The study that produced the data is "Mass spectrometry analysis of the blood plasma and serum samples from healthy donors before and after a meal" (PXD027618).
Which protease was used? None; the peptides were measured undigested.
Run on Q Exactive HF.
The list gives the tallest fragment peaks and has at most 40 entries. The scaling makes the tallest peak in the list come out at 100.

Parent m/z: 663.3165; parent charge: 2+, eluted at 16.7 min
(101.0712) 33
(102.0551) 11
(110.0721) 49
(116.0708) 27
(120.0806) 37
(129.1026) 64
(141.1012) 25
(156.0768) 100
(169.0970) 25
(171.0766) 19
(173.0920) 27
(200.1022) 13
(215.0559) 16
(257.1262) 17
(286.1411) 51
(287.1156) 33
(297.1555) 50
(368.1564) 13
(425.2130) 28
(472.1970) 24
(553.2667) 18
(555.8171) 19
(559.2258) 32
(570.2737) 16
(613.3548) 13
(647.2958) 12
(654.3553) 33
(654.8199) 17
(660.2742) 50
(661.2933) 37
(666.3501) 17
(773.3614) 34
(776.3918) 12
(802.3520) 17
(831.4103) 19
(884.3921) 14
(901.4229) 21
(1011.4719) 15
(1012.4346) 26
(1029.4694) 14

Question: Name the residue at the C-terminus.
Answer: Histidine (H).

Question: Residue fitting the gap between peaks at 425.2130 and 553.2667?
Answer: A residue mass of 128.0586, that of glutamine (Q), matches the observed gap of 128.0537.

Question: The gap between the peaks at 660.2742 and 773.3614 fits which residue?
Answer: Observed difference: 113.0872. Matching residue: leucine or isoleucine (L/I). Residue mass: 113.0841.

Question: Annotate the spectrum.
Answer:
| m/z | ion |
|---|---|
| 156.0768 | y1 +H |
| 287.1156 | y2 +M |
| 472.1970 | y4 +GQ |
| 559.2258 | y5 +S |
| 660.2742 | y6 +T |
| 773.3614 | y7 +I |
| 901.4229 | y8 +Q |
| 1029.4694 | y9 +Q |
| 169.0970 | b2 +PA |
| 297.1555 | b3 +Q |
| 425.2130 | b4 +Q |
| 553.2667 | b5 +Q |
| 666.3501 | b6 +I |
| 884.3921 | y8-NH3 |
| 1011.4719 | y9-H2O |
| 1012.4346 | y9-NH3 |
| 570.2737 | y10-H2O 2+ |
| 141.1012 | a2 |
| 200.1022 | AQ internal |
| 257.1262 | QQ internal |
| 101.0712 | Q immonium |
| 110.0721 | H immonium |

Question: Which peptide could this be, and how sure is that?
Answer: PAQQQITSGQMH, confident, 99%

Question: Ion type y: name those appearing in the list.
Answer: y1, y2, y4, y5, y6, y7, y8 and y9.

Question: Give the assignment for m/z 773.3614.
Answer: m/z 773.3614 is y7: the last 7 residues (ITSGQMH), charge 1+.

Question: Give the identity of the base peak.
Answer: Ion: y1. m/z: 156.0768. Corresponds to the last residue (H), charge 1+.